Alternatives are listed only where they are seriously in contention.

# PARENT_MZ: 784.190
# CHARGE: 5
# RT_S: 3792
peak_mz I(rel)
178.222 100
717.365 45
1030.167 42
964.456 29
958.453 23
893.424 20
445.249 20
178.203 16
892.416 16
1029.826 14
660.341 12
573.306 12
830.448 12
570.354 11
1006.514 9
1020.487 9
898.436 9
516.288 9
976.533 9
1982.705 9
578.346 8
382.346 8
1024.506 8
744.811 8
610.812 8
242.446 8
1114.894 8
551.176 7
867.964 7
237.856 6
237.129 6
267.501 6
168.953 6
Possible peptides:
1) NRPPLPAGTNSK[GG]GPPDFSSDEEREPTPVLGSGAAAAGR - 60%
Observed mass: 3915.914 Da
What each peak is:
mz,ion
445.249,y5
516.288,y6
573.306,y7
660.341,y8
717.365,y9
830.448,y10
578.346,b5
898.436,b24^3
964.456,b26^3
1029.826,b28^3
1020.487,y21-NH3^2
1030.167,b28^3+i

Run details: Origin (species): Homo sapiens. The sample: strain: HEK293T; material: cells; genotype: mysterin RING finger and ATPase mutant (H4014N/K2426A/K2775A) overexpression; extract: K-ε-GG ubiquitin remnant peptide enrichment. Peptides were generated by digestion with trypsin. Fragmentation: HCD; instrument: Orbitrap Fusion Lumos.